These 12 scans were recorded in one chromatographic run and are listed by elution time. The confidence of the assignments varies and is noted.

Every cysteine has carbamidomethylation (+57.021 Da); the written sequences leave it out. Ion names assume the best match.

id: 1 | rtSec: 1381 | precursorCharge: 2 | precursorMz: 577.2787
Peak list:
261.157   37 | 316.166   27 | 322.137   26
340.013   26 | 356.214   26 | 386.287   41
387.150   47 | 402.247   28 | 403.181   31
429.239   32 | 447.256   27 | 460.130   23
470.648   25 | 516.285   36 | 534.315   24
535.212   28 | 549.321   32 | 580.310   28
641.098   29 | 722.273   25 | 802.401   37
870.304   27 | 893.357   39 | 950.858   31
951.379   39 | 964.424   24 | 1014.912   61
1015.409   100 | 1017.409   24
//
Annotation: 402.247 [y3 +QVR] | 549.321 [y4 +F] | 403.181 [b4]
First choice: VDTSDSFQVR
Assignment confidence: 0.45
Next best: another sequence or form (0.55)

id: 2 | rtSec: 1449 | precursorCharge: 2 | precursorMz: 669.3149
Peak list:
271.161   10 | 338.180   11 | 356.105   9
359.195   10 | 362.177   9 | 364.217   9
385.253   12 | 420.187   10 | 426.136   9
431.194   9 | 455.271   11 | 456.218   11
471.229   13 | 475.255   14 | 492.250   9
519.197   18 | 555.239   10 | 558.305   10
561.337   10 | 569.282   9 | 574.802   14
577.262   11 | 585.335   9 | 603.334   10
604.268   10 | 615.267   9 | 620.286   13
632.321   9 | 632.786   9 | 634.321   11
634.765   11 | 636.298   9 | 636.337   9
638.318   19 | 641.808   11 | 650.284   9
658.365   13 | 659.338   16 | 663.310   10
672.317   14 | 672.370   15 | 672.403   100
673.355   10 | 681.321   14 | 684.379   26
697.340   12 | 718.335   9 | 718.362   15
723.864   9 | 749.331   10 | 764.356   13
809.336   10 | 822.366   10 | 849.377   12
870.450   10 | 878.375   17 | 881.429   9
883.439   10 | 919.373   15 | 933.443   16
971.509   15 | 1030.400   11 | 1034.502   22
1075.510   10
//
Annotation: 620.286 [y6] | 749.331 [y7 +E] | 933.443 [y9 +AI] | 1034.502 [y10 +T] | 718.335 [b7]
First choice: GM(ox)VTAIESDAAEK
Assignment confidence: 0.90
Formula: C54H92N14O23S

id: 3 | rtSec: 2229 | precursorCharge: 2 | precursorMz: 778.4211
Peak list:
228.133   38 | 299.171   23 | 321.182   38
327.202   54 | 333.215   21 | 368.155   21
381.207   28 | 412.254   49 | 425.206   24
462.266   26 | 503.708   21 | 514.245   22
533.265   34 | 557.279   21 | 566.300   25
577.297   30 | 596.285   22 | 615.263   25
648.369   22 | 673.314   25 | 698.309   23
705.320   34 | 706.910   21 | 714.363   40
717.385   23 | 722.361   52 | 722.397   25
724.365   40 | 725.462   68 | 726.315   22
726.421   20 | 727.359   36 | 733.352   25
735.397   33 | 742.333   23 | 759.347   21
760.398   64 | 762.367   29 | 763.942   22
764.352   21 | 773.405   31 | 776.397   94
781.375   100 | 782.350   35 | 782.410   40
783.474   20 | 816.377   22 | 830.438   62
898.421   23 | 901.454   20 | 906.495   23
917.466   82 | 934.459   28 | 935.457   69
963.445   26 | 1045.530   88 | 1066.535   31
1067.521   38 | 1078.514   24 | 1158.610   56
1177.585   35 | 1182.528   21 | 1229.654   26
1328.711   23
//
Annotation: 830.438 [y8] | 917.466 [y9 +S] | 1045.530 [y10 +Q] | 1158.610 [y11 +I] | 1229.654 [y12 +A] | 1328.711 [y13 +V] | 228.133 [b2 +VQ] | 327.202 [b3 +V] | 726.421 [b7] | 381.207 [b4-NH3] | 299.171 [internal QVA] | 412.254 [internal QVAI]
First choice: VQVAIQSPEGITSAR
Assignment confidence: 0.90
Formula: C66H114N20O23

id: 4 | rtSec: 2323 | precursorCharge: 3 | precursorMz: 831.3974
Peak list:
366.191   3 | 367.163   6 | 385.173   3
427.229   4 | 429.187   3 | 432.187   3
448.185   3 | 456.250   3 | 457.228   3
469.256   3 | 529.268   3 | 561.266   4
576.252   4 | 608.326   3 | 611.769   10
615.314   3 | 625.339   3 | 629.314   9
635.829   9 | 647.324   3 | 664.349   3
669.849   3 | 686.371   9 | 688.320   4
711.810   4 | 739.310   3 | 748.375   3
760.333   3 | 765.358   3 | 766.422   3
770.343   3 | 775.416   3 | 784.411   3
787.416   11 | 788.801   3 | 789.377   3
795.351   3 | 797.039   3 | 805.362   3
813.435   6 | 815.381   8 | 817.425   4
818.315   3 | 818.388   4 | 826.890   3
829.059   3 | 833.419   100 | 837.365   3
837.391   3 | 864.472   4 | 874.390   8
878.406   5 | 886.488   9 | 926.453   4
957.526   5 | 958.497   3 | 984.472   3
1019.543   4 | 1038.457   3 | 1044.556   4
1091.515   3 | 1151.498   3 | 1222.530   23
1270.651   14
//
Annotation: 686.371 [y6] | 787.416 [y7 +T] | 886.488 [y8 +V] | 957.526 [y9 +A] | 1044.556 [y10 +S] | 1270.651 [y12 +PE] | 635.829 [y12++] | 874.390 [b8] | 1151.498 [b10 +YN] | 576.252 [b10++] | 1222.530 [b11 +A] | 611.769 [b11++] | 429.187 [b8-NH3++] | 385.173 [internal APES]
First choice: RGEDLSSEYNAPESAVTPVEVDK
Assignment confidence: 0.90
Formula: C105H166N28O42

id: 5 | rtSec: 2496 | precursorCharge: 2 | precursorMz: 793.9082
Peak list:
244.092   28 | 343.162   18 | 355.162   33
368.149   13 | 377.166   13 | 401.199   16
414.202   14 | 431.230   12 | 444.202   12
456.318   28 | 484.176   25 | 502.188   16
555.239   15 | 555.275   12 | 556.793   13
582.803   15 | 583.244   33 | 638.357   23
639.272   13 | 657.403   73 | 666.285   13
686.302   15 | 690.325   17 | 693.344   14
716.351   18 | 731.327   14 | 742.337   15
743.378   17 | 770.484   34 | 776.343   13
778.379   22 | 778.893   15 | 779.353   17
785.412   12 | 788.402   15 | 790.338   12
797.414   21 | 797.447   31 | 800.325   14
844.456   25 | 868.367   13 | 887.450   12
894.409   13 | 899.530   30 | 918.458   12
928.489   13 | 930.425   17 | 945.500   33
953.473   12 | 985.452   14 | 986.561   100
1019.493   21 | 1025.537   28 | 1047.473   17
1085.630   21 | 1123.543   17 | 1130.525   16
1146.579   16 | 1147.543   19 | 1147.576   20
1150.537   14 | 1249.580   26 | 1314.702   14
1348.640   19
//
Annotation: 657.403 [y7] | 770.484 [y8 +I] | 899.530 [y9 +E] | 986.561 [y10 +S] | 1085.630 [y11 +V] | 1314.702 [y14 +GGD] | 502.188 [b7] | 484.176 [b7-H2O] | 583.244 [b8-H2O]
First choice: ASGGGGDVSEIGAVAAIR
Assignment confidence: 0.90
Formula: C65H111N21O25

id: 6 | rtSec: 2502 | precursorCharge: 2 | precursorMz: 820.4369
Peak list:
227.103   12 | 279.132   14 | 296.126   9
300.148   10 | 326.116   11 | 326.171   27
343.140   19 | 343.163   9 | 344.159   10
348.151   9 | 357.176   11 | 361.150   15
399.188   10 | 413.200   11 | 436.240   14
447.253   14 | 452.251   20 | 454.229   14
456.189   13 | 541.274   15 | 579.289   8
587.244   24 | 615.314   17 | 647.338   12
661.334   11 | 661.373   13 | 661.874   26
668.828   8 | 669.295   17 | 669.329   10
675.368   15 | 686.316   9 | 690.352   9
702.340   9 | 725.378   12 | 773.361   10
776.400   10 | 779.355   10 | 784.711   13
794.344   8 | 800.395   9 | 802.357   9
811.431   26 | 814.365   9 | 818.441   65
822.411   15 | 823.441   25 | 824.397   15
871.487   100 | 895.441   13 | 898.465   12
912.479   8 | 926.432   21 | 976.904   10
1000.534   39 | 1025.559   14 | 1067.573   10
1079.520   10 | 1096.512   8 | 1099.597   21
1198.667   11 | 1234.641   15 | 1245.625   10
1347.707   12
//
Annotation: 452.251 [y4] | 615.314 [y5 +Y] | 1067.573 [y9] | 661.874 [y11++ +VR] | 912.479 [b8] | 1025.559 [b9 +L] | 1245.625 [b11 +YG] | 399.188 [b4-H2O] | 895.441 [b8-NH3] | 811.431 [prec-H2O++]
First choice: TSEVRPELLYGTFK
Assignment confidence: 0.90
Formula: C75H118N18O23

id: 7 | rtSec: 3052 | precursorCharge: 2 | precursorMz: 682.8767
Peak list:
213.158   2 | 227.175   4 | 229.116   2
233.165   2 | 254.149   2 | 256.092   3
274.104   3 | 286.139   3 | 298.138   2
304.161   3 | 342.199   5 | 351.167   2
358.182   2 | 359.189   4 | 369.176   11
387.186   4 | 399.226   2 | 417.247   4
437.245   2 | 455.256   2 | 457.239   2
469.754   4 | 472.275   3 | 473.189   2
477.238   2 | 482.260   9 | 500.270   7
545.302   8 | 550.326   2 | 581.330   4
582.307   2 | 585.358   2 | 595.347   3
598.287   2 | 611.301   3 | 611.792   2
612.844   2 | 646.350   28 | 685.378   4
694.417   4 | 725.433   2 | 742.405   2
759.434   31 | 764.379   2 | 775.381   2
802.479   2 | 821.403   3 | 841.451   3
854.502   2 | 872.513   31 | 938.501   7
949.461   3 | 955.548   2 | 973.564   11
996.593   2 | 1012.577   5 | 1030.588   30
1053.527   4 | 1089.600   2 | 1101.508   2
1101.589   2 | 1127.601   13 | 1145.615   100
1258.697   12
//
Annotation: 581.330 [y5] | 694.417 [y6 +L] | 841.451 [y7 +M(ox)] | 938.501 [y8 +P] | 469.754 [y8++] | 1053.527 [y9 +D] | 213.158 [b2 +LV]
First choice: LVVDPM(ox)LSFVTK
Assignment confidence: 0.90
Formula: C63H105N13O18S

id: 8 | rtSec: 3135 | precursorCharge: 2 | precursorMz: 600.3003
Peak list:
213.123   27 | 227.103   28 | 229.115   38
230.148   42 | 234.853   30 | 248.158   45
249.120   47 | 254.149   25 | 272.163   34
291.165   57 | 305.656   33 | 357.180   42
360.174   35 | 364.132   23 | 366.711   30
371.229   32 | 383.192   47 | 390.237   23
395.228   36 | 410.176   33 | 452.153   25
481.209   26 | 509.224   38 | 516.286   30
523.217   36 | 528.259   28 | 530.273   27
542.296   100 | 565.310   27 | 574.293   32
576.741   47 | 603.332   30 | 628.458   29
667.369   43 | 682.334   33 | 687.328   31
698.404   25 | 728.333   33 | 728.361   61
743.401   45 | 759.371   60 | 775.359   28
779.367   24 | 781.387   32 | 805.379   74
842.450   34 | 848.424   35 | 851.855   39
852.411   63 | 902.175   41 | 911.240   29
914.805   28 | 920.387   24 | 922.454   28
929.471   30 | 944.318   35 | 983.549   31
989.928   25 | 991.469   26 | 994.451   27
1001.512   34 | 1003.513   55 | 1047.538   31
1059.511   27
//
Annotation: 248.158 [y2 +TK] | 395.228 [y3 +F] | 542.296 [y4 +F] | 728.361 [y6 +AD] | 805.379 [b8] | 230.148 [y2-H2O]
First choice: AAESLADFFTK
Assignment confidence: 0.90
Formula: C55H82N12O18

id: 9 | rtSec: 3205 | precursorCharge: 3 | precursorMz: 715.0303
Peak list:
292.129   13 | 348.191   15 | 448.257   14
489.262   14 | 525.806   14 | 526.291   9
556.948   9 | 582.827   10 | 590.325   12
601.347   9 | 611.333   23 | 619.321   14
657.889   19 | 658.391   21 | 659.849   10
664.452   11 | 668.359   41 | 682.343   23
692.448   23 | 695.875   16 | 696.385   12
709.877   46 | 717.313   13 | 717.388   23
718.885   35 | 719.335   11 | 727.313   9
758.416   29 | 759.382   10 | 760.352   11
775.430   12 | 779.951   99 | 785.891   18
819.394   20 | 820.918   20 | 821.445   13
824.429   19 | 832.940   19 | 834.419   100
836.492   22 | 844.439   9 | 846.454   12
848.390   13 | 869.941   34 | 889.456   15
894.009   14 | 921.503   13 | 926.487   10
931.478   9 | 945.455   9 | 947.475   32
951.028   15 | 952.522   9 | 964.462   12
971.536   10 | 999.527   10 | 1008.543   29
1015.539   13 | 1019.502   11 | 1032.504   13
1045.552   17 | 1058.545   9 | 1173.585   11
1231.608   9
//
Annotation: 1045.552 [y9] | 1231.608 [y11 +AD] | 785.891 [y14++ +PEL] | 834.419 [y15++ +P] | 869.941 [y16++ +A] | 926.487 [y17++ +I] | 292.129 [b3 +YGA]
First choice: YGAIAPPELADSLYHADIAR
Assignment confidence: 0.90
Formula: C97H147N25O30

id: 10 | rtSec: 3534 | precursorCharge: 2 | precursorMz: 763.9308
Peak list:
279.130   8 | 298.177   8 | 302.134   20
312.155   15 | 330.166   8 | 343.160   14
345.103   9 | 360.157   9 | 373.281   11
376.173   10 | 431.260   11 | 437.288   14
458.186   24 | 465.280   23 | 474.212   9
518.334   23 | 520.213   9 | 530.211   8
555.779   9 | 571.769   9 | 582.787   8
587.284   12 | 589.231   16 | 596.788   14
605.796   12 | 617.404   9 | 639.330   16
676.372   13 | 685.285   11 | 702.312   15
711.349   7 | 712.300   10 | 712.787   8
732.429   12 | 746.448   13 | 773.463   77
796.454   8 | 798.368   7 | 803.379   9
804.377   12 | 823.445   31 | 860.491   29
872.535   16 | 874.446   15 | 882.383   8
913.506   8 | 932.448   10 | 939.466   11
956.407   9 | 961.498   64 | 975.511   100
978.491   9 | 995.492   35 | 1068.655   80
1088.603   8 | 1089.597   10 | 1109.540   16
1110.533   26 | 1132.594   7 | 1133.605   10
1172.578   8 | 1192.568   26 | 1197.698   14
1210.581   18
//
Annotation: 773.463 [y6] | 872.535 [y7 +V] | 1068.655 [y9 +PV] | 1197.698 [y10 +E] | 330.166 [b3 +ETV] | 312.155 [b3-H2O]
First choice: ETVEPVVPLIFQR
Assignment confidence: 0.90
Formula: C71H115N17O20

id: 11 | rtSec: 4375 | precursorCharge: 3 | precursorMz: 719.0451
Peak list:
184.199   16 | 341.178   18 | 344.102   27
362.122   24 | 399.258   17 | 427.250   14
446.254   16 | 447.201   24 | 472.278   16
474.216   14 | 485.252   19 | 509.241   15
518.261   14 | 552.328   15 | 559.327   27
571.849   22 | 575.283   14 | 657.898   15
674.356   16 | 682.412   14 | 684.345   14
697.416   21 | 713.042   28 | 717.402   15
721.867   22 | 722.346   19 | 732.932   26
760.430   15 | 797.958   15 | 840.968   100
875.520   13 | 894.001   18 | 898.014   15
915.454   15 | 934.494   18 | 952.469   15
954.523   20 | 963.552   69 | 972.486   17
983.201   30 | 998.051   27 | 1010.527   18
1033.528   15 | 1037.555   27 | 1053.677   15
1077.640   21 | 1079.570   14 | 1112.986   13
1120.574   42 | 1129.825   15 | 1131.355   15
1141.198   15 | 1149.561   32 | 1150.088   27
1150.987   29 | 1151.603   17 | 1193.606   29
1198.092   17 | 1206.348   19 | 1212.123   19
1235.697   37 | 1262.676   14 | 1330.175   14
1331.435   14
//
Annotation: 559.327 [y5] | 697.416 [y13++] | 732.932 [y14++ +A] | 840.968 [y16++ +SE] | 998.051 [y19++ +SNL] | 344.102 [b3-H2O] | 713.042 [prec-H2O+++]
First choice: CSNLSEASSIIAHLLPAIMK
Assignment confidence: 0.90
Formula: C93H159N25O29S2

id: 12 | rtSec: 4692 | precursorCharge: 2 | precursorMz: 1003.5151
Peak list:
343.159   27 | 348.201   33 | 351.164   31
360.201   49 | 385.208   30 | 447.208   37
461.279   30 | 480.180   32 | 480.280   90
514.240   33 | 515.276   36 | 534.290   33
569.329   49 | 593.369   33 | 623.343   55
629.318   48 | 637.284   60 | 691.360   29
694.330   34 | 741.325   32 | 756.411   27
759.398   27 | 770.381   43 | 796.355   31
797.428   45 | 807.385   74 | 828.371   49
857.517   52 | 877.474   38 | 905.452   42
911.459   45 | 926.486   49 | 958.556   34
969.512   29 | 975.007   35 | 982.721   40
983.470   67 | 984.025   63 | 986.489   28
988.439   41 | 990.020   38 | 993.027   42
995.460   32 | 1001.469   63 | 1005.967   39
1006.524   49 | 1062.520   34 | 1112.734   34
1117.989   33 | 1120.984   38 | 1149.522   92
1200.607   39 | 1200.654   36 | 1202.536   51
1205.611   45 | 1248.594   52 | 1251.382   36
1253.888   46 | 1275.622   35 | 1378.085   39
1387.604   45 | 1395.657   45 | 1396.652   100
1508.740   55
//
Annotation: 360.201 [y3 +GQR] | 691.360 [y6 +SML] | 905.452 [y8 +VD] | 1149.522 [y10 +DE] | 1248.594 [y11 +V] | 1395.657 [y12 +F] | 1508.740 [y13 +I] | 385.208 [b4] | 857.517 [b8] | 1200.654 [b11 +DEV] | 480.280 [b5-H2O] | 593.369 [b6-H2O]
First choice: VSPTIIFVDEVDSMLGQR
Assignment confidence: 0.99
Formula: C88H144N22O29S

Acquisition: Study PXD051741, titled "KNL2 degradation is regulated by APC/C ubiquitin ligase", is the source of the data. The specimen is from Arabidopsis thaliana. The digestion used trypsin. Instrument: maXis.